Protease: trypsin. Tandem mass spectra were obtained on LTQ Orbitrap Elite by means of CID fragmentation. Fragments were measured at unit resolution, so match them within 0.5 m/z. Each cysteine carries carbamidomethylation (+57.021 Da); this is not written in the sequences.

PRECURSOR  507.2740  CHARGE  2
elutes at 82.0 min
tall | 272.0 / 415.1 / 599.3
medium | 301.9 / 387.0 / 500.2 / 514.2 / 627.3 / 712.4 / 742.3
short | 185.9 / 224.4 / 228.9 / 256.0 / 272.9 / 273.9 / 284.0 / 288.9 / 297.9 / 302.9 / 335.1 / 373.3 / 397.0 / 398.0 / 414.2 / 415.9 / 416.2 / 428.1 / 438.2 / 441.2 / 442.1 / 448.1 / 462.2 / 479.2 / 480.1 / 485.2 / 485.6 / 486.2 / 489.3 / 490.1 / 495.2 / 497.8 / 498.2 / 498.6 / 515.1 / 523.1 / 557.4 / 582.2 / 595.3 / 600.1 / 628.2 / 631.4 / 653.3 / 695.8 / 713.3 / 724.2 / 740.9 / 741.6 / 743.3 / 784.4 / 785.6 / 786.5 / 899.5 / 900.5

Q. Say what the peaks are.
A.
| m/z | ion |
|---|---|
| 272.0 | y2 +PR |
| 387.0 | y3 +D |
| 500.2 | y4 +L |
| 599.3 | y5 +V |
| 712.4 | y6 +L |
| 301.9 | b2 +DW |
| 415.1 | b3 +L |
| 514.2 | b4 +V |
| 627.3 | b5 +L |
| 742.3 | b6 +D |
| 284.0 | b2-H2O |
| 724.2 | b6-H2O |
| 273.9 | a2 |
| 486.2 | a4 |
| 498.2 | precursor-H2O 2+ |
| 515.1 | b4 M+1 |
| 600.1 | y5 M+1 |
| 628.2 | b5 M+1 |
| 713.3 | y6 M+1 |
| 743.3 | b6 M+1 |

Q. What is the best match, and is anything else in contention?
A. {"DWLVLDPR": "99%"}

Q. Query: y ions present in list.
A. y2, y3, y4, y5 and y6.

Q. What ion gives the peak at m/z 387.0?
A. The peak at m/z 387.0 is the ion y3, which here means the last 3 residues (DPR), charge 1+.

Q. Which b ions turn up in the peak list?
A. b2, b3, b4, b5 and b6.

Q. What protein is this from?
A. Glycosyltransferase family 8 protein (HFO42_29015, A0AAJ1AEJ6, Rhizobium leguminosarum), residues 231 to 238 (shared; other genes: 21).